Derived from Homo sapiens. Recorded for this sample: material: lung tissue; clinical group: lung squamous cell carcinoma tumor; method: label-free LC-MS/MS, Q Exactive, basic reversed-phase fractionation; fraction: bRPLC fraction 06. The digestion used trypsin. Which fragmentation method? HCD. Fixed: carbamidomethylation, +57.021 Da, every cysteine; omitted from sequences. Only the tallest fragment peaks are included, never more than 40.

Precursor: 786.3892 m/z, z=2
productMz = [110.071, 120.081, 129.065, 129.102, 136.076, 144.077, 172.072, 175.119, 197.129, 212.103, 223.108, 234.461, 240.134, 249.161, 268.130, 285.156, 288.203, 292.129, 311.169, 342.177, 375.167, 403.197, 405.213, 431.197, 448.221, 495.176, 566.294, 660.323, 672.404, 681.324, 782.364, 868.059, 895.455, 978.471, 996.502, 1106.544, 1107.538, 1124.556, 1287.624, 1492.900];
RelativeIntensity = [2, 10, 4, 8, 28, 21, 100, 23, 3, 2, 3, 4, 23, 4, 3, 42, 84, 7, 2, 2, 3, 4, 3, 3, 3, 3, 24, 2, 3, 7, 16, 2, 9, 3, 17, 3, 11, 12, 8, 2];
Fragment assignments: 175.12 [y1] | 288.20 [y2] | 566.29 [y4] | 681.32 [y5] | 782.36 [y6] | 895.46 [y7] | 996.50 [y8] | 1124.56 [y9] | 1287.62 [y10] | 172.07 [b1] | 285.16 [b2] | 448.22 [b3] | 1106.54 [y9-H2O] | 1107.54 [y9-NH3] | 268.13 [b2-NH3] | 431.20 [b3-NH3] | 144.08 [a1] | 292.13 [internal-YQ] | 405.21 [internal-LYQ] | 495.18 [internal-TDYD] | 136.08 [imm(Y)]
Proposed sequence: [Carbamyl]-QLYQTLTDYDIR
Confidence: confident
PTMs: carbamylation on the N-terminus
Theoretical neutral mass: 1570.7627 Da
Cleavages seen: 10 of 11
Order taken from the database: Y9-D10